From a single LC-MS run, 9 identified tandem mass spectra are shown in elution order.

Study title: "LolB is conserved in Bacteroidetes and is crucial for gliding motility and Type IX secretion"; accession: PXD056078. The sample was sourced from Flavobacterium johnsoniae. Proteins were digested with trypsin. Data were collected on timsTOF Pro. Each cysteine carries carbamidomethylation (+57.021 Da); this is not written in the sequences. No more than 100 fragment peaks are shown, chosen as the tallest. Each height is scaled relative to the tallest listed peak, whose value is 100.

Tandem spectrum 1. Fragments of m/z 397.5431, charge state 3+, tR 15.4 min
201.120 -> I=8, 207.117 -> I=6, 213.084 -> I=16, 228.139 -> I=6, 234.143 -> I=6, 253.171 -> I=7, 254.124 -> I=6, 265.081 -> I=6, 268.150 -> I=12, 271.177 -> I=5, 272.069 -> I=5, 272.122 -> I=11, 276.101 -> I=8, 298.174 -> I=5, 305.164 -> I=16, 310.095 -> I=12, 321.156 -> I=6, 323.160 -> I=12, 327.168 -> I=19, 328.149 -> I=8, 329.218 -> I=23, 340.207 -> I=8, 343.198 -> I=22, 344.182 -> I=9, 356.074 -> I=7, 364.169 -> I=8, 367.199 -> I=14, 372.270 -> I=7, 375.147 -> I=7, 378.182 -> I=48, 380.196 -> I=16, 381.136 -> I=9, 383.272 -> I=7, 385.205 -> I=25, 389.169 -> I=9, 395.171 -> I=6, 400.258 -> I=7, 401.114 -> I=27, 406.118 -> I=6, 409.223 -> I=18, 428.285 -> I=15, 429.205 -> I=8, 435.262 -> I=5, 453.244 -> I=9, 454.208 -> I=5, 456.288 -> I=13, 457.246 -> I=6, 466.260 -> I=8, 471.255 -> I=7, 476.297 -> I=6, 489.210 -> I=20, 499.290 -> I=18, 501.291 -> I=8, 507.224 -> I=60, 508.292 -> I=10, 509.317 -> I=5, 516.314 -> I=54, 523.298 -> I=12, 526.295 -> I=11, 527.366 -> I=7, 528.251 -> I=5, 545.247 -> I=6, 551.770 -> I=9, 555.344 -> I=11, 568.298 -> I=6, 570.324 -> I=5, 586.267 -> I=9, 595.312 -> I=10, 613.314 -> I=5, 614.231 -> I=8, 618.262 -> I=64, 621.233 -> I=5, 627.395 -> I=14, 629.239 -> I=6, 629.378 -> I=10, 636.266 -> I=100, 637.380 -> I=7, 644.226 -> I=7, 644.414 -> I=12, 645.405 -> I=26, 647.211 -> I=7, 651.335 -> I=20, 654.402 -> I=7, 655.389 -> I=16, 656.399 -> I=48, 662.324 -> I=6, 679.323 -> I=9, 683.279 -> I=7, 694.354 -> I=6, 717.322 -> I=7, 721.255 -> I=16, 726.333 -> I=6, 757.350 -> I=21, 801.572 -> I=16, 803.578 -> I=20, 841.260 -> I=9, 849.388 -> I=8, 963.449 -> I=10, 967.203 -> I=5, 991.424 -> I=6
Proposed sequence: VKDLVEECAK (99%)
Mods: only the fixed ones
Monoisotopic mass: 1189.6013 Da
Backbone bonds with an ion: 6 of 9
Species: Flavobacterium johnsoniae
Peaks accounted for:
* 636.27 = y5
* 618.26 = y5-H2O
* 507.22 = y4
* 378.18 = y3
* 343.20 = b3
* 489.21 = y4-H2O
* 428.29 = a4
* 456.29 = b4
* 555.34 = b5
* 963.45 = y8
* 201.12 = y2-NH3
* 717.32 = y6-H2O

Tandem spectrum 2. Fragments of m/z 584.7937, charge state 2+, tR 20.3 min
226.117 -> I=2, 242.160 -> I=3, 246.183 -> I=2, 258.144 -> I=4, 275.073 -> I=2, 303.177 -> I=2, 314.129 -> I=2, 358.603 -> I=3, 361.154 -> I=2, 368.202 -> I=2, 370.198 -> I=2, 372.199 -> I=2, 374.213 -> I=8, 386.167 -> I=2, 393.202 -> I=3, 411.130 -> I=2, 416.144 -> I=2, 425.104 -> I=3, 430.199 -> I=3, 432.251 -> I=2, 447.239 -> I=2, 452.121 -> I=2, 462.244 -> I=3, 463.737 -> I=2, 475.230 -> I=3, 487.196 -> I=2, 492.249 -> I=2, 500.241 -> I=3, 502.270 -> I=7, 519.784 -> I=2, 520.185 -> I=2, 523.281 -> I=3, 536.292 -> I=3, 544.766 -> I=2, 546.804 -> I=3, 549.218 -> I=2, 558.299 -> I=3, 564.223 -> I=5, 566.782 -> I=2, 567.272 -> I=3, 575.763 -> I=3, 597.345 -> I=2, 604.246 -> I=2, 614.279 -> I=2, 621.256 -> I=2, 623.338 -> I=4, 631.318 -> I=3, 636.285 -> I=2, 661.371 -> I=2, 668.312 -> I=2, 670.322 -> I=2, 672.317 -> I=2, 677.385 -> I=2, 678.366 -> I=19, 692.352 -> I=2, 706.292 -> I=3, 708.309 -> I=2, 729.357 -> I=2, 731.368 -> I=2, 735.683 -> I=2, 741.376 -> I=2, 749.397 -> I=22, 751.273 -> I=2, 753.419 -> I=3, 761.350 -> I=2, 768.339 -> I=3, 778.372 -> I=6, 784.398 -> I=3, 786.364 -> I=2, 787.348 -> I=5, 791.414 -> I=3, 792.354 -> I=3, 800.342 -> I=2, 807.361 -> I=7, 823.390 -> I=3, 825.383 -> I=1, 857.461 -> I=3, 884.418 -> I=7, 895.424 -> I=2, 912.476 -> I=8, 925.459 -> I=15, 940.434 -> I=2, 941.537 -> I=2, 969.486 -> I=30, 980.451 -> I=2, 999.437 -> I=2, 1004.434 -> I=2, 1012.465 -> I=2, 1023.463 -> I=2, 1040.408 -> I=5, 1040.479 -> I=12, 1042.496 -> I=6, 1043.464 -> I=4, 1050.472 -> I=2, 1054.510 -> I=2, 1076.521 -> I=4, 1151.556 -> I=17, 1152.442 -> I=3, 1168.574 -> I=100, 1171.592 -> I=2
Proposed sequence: KDFFEQAQR (90%)
Mods: none
Monoisotopic mass: 1167.5673 Da
Backbone bonds with an ion: 7 of 8
Peaks accounted for:
* 1168.57 = precursor
* 925.46 = y7
* 1040.48 = y8
* 374.21 = y3
* 502.27 = y4
* 778.37 = y6
* 631.32 = y5
* 614.28 = y5-NH3
* 1023.46 = y8-NH3
* 226.12 = b2-H2O
* 303.18 = y2
* 761.35 = y6-NH3

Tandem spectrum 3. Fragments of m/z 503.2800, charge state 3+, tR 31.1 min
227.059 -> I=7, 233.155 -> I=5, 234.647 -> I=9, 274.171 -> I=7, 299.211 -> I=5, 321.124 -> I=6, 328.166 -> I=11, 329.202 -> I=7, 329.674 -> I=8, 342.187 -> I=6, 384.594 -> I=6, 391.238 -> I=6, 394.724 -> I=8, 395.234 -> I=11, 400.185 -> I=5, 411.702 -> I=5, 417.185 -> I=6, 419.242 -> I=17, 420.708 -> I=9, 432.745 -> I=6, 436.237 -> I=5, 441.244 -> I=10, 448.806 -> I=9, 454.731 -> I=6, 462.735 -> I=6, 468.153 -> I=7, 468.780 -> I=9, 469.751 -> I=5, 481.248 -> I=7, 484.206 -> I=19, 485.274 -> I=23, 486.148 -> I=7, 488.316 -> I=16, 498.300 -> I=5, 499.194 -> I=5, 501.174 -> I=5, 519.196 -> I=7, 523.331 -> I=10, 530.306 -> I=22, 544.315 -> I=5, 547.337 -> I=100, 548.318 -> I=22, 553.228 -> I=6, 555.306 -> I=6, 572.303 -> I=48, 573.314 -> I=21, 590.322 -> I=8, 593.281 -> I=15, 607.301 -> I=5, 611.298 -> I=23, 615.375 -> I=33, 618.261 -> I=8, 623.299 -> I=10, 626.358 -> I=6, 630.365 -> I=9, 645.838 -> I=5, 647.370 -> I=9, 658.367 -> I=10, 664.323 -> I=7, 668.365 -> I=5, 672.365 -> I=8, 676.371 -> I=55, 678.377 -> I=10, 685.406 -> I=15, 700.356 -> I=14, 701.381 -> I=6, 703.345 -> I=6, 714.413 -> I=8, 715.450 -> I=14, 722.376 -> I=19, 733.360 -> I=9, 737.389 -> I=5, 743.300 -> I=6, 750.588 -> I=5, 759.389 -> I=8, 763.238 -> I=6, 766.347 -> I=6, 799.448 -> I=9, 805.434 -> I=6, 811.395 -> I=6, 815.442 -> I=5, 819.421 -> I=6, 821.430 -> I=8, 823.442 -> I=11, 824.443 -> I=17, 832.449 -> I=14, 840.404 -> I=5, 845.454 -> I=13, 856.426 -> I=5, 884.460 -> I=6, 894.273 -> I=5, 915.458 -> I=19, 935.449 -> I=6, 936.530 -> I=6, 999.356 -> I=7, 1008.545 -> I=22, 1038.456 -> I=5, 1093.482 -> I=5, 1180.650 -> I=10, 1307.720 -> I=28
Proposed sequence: SIKNEIFEPFRK (99%)
Mods: none
Monoisotopic mass: 1506.8195 Da
Backbone bonds with an ion: 6 of 11
Species: Flavobacterium johnsoniae
Peaks accounted for:
* 547.34 = y4
* 676.37 = y5
* 572.30 = b5
* 1307.72 = y10
* 485.27 = int(IKNE)
* 530.31 = y4-NH3
* 832.45 = b7
* 823.44 = y6
* 658.37 = y5-H2O
* 590.32 = y9^2
* 672.37 = b11-H2O^2
* 274.17 = y4^2
* 481.25 = b8^2
* 805.43 = y6-H2O
* 936.53 = y7
* 668.37 = b6-NH3
* 645.84 = y10-NH3^2
* 815.44 = b7-NH3

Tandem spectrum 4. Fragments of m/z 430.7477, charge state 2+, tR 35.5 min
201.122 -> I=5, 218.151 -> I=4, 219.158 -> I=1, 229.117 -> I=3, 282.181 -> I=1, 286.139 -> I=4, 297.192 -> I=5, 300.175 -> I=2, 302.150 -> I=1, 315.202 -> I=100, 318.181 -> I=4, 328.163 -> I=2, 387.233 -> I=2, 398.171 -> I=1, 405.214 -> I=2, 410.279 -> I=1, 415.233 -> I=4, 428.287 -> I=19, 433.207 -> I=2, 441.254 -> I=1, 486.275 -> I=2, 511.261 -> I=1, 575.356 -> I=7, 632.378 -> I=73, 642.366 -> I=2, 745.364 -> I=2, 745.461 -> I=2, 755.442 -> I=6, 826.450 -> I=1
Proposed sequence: DLGFIPAK (99%)
Mods: none
Monoisotopic mass: 859.4804 Da
Backbone bonds with an ion: 6 of 7
Peaks accounted for:
* 315.20 = y3
* 632.38 = y6
* 428.29 = y4
* 575.36 = y5
* 201.12 = a2
* 297.19 = y3-H2O
* 415.23 = int(GFIP)
* 318.18 = int(LGF)
* 286.14 = b3
* 218.15 = y2
* 229.12 = b2
* 405.21 = a4
* 745.46 = y7
* 433.21 = b4
* 410.28 = y4-H2O
* 282.18 = int(IPA)

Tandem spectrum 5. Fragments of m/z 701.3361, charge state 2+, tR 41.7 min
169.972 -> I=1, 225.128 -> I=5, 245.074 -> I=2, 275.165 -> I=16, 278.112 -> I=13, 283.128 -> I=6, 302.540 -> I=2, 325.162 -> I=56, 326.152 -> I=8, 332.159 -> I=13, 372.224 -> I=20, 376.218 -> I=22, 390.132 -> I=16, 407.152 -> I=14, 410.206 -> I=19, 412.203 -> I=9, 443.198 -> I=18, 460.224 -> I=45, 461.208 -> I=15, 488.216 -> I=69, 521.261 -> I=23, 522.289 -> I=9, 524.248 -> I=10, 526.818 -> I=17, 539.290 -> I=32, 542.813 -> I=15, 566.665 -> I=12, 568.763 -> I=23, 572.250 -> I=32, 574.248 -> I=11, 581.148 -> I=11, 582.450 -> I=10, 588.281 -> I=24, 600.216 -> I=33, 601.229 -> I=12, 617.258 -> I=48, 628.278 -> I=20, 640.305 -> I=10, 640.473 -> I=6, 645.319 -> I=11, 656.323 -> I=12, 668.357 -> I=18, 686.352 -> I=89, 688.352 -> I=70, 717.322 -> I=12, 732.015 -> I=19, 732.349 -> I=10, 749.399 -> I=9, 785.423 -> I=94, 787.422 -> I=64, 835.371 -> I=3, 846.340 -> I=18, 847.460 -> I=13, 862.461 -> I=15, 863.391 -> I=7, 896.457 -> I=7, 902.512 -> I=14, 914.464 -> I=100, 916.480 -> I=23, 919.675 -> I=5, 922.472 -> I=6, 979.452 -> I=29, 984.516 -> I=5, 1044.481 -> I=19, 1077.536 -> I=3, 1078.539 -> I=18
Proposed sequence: [Gln->pyro-Glu]-QVNYEVFYTQK (99%)
Mods: cyclisation to pyroglutamate on the N-terminus
Monoisotopic mass: 1400.6612 Da
Backbone bonds with an ion: 6 of 10
Species: Flavobacterium johnsoniae
Peaks accounted for:
* 914.46 = y7
* 785.42 = y6
* 686.35 = y5
* 488.22 = b4
* 617.26 = b5
* 539.29 = y4
* 376.22 = y3
* 410.21 = int(VFY)
* 863.39 = b7
* 896.46 = y7-H2O
* 1077.54 = y8

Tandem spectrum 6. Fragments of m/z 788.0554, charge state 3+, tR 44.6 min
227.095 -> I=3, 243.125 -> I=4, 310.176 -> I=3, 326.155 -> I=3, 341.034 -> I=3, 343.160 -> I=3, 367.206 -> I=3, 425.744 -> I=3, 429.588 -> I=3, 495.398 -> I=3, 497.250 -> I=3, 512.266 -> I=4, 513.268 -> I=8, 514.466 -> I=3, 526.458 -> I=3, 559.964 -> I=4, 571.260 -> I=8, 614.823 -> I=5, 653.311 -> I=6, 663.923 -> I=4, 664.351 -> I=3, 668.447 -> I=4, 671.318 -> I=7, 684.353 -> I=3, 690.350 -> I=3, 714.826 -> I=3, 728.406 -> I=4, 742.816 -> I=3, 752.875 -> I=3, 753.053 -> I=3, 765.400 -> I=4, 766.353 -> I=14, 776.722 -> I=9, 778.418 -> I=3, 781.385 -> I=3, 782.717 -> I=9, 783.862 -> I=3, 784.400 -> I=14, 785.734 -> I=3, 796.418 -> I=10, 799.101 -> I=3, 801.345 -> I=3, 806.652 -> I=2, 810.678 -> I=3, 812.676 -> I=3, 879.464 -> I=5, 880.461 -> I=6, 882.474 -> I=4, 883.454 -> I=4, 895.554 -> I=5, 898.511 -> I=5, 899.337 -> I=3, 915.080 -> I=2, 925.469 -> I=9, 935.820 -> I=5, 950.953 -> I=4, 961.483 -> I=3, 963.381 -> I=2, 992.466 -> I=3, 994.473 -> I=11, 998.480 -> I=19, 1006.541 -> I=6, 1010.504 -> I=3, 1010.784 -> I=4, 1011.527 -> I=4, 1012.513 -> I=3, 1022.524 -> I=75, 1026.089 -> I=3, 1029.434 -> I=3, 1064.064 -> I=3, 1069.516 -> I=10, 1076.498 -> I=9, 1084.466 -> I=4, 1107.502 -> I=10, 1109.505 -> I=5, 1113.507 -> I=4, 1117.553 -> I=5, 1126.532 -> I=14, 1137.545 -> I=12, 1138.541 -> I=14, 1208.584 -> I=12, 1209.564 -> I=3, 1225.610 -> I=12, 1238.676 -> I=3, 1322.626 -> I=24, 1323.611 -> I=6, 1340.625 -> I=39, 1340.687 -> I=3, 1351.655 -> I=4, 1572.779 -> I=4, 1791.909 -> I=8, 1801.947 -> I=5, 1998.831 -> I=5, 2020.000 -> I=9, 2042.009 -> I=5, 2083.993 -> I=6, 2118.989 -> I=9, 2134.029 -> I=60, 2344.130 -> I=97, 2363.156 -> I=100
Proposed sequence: QVDPNKTLDDVDPELLEMYK (99%)
Mods: none
Monoisotopic mass: 2361.1410 Da
Backbone bonds with an ion: 10 of 19
Peaks accounted for:
* 1022.52 = y8
* 1340.63 = b12
* 1322.63 = b12-H2O
* 1138.54 = y9 M+1
* 1126.53 = b10
* 1137.55 = y9
* 1208.58 = b11-NH3
* 1225.61 = b11
* 994.47 = b9-NH3
* 796.42 = y6
* 2020.00 = y17
* 925.47 = y7
* 1323.61 = b12-NH3
* 1109.51 = b10-NH3
* 1117.55 = y19^2
* 879.46 = b8-NH3
* 1351.66 = y11
* 1011.53 = b9
* 765.40 = b7-H2O
* 783.86 = b14^2
* 778.42 = y6-H2O
* 310.18 = y2
* 781.39 = y13-H2O^2
* 664.35 = b6-H2O
* 497.25 = b9-H2O^2
* 343.16 = b3
* 1010.50 = y17^2
* 961.48 = b17^2

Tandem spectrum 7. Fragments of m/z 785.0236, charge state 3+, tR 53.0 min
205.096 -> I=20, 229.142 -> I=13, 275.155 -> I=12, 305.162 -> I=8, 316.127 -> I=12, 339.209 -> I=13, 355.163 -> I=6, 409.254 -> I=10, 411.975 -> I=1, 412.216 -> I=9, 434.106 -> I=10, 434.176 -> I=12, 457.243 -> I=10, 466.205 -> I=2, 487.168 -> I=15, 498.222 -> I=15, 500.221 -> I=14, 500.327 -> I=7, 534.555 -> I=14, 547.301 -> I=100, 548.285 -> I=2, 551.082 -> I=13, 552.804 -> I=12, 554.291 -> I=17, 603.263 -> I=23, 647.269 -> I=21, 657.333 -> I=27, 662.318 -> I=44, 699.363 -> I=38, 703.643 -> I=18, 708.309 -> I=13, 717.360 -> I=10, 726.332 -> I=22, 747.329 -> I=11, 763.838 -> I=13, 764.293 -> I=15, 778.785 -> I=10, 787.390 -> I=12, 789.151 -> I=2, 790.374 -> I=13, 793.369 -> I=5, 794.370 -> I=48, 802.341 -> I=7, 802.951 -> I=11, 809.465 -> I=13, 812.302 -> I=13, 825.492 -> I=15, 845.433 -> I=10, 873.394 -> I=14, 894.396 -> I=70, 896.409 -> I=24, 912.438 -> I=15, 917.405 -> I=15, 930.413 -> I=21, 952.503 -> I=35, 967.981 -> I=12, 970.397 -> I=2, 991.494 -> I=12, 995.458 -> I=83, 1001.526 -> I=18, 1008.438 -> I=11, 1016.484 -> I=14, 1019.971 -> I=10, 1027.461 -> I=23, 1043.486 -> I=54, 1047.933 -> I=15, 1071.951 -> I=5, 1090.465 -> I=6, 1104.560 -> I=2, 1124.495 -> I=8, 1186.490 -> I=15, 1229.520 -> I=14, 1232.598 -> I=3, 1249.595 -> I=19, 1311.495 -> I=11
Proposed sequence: GLGEMNAEQLWETTMDPQFR (90%)
Mods: none
Monoisotopic mass: 2352.0515 Da
Backbone bonds with an ion: 9 of 19
Species: Flavobacterium johnsoniae
Peaks accounted for:
* 547.30 = y4
* 995.46 = y8
* 894.40 = y7
* 1043.49 = b10
* 662.32 = y5
* 930.41 = b9
* 1124.50 = y9
* 305.16 = y2-NH3
* 802.34 = b8
* 793.37 = y6

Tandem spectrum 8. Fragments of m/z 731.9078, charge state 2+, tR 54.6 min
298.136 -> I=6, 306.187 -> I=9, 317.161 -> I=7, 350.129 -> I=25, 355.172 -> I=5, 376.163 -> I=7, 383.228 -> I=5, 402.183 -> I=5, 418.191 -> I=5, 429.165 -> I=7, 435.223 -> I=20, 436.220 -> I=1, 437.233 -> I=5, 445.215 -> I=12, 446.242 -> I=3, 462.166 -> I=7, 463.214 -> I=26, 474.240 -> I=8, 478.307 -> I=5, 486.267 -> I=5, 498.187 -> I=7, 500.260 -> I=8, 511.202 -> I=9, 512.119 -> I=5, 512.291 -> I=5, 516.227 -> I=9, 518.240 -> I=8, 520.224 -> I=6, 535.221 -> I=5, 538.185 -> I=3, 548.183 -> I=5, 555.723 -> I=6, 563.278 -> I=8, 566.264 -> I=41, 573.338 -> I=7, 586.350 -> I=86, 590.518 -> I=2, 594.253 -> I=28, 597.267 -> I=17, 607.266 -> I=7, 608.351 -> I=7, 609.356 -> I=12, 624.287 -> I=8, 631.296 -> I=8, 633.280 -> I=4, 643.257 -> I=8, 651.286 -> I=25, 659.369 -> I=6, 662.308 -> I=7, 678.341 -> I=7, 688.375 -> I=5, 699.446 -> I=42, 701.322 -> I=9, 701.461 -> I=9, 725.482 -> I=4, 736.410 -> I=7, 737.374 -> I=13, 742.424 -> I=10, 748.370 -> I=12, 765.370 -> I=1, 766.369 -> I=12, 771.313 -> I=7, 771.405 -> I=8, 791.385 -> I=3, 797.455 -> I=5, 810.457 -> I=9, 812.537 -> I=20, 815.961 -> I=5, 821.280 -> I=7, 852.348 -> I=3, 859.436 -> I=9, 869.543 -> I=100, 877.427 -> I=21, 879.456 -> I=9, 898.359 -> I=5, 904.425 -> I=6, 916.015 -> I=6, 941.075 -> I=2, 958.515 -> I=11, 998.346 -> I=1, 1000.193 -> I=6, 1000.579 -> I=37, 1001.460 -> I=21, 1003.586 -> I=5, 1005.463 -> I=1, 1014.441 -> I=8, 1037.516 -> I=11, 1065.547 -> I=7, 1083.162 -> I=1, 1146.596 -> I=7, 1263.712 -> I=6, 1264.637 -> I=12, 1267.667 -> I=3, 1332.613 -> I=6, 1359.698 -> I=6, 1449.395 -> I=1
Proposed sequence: LSDFMGIIPAITGK (90%)
Mods: none
Monoisotopic mass: 1461.7901 Da
Backbone bonds with an ion: 5 of 13
Species: Flavobacterium johnsoniae
Peaks accounted for:
* 869.54 = y9
* 586.35 = y6
* 699.45 = y7
* 566.26 = a5
* 1000.58 = y10
* 594.25 = b5
* 463.21 = b4
* 651.29 = b6
* 435.22 = a4
* 812.54 = y8
* 445.22 = b4-H2O
* 859.44 = b8-H2O
* 298.14 = b3-H2O
* 383.23 = int(PAIT)
* 633.28 = b6-H2O

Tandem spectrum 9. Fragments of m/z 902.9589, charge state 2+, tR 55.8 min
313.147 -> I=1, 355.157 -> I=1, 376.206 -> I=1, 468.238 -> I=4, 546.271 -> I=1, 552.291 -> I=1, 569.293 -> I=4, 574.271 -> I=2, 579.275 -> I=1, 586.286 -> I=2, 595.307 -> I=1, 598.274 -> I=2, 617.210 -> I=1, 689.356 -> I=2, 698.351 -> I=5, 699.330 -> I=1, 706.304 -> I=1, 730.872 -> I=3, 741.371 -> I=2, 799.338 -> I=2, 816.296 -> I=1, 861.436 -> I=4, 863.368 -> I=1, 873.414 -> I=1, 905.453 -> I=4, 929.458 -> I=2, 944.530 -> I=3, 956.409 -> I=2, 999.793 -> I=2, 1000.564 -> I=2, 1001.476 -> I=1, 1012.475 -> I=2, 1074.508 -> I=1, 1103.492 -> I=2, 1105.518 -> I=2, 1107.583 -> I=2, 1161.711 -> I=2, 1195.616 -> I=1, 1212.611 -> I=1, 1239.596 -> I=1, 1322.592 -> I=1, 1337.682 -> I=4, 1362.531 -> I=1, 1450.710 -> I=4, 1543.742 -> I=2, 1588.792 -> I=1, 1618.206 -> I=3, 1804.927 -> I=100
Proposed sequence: [Gln->pyro-Glu]-QKDLTEYLELLEEAK (90%)
Mods: cyclisation to pyroglutamate on the N-terminus
Monoisotopic mass: 1803.9142 Da
Backbone bonds with an ion: 5 of 14
Species: Flavobacterium johnsoniae
Peaks accounted for:
* 468.24 = b4
* 1337.68 = y11
* 569.29 = b5
* 944.53 = y8
* 1107.58 = y9
* 355.16 = b3